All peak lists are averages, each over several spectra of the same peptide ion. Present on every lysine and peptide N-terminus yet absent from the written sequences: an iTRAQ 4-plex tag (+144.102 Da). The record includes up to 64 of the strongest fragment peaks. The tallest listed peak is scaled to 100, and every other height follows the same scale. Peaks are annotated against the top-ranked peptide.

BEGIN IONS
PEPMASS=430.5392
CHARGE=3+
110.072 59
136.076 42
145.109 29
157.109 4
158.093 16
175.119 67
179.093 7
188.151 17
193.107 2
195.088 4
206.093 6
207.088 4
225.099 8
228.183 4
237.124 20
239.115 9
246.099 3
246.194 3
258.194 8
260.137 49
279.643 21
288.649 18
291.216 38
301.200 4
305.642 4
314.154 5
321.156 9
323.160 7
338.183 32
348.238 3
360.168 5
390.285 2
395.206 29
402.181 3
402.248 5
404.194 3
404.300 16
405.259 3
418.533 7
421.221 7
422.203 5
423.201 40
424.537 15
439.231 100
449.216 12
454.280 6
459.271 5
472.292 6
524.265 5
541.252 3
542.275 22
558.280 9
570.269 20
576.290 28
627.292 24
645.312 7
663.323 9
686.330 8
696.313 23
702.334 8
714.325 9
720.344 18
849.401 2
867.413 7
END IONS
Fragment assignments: 175.119 y1, 338.183 y2, 439.231 y3, 576.290 y4, 288.649 y4^2, 663.323 y5, 720.344 y6, 867.413 y7, 260.137 b1, 423.201 b2, 570.269 b3, 627.292 b4, 714.325 b5, 157.109 y1-H2O, 158.093 y1-NH3, 321.156 y2-NH3, 421.221 y3-H2O, 422.203 y3-NH3, 558.280 y4-H2O, 279.643 y4-H2O^2, 645.312 y5-H2O, 323.160 y5-H2O^2, 702.334 y6-H2O, 849.401 y7-H2O, 696.313 b5-H2O, 395.206 a2, 542.275 a3, 686.330 a5, 424.537 precursor-H2O^3, 207.088 internal-SH-H2O, 225.099 internal-SH, 239.115 internal-HT, 402.181 internal-HTY, 110.072 imm H, 136.076 imm Y, 145.109 tag ion
First choice: DYFGSHTYR
Probability: 99%
Calculated mass: 1288.5958 Da | Bond coverage: 8 of 8 | Residues the ladder does not order: none

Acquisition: Taxon: Plasmodium falciparum. Dissociation method: HCD.